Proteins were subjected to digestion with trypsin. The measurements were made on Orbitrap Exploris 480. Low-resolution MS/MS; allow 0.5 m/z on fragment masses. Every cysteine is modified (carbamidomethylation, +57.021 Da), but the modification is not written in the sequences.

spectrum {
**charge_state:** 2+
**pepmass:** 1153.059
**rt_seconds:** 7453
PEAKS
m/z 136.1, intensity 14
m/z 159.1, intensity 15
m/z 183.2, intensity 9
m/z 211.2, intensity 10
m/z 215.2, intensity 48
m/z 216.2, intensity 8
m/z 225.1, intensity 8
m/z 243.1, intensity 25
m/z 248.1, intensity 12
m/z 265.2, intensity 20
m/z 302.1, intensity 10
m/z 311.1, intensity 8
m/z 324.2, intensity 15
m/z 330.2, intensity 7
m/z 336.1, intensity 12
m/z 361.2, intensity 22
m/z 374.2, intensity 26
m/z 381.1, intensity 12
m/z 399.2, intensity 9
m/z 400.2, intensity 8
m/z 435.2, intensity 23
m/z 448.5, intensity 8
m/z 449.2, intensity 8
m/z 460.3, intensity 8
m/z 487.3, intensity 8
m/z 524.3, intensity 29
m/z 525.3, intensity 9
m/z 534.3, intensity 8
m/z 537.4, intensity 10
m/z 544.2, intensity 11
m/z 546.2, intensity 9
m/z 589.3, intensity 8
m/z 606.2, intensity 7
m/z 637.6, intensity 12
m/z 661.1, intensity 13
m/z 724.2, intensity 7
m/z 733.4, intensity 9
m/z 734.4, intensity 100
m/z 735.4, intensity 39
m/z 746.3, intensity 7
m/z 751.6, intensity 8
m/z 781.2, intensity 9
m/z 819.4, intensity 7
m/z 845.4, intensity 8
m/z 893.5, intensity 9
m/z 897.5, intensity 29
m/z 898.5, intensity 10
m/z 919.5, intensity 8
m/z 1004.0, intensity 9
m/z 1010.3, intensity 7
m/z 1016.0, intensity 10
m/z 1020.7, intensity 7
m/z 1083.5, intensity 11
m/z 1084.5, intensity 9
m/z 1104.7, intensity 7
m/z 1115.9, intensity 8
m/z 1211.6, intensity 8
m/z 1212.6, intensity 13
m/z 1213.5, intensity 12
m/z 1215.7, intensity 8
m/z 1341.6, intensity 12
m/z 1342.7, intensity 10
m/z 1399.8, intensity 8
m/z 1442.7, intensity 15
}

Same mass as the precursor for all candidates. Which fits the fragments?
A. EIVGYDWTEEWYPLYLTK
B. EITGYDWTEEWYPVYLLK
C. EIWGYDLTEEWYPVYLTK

Candidate A, EIVGYDWTEEWYPLYLTK.

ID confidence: confident
Identified fragments: imm(Y) (136.1), imm(W) (159.1), a2 (215.2), b2-H2O (225.1), b2 (243.1), y2 (248.1), b3-H2O (324.2), y3 (361.2), b4-H2O (381.1), b4 (399.2), y4 (524.3), y4 M+1 (525.3), a5 (534.3), b5-H2O (544.2), y6 (734.4), y6 M+1 (735.4), b7-H2O (845.4), y7 (897.5), y7 M+1 (898.5), y8 (1083.5), y8 M+1 (1084.5), y9 (1212.6), y9 M+1 (1213.5), y10 (1341.6), y10 M+1 (1342.7), y11 (1442.7)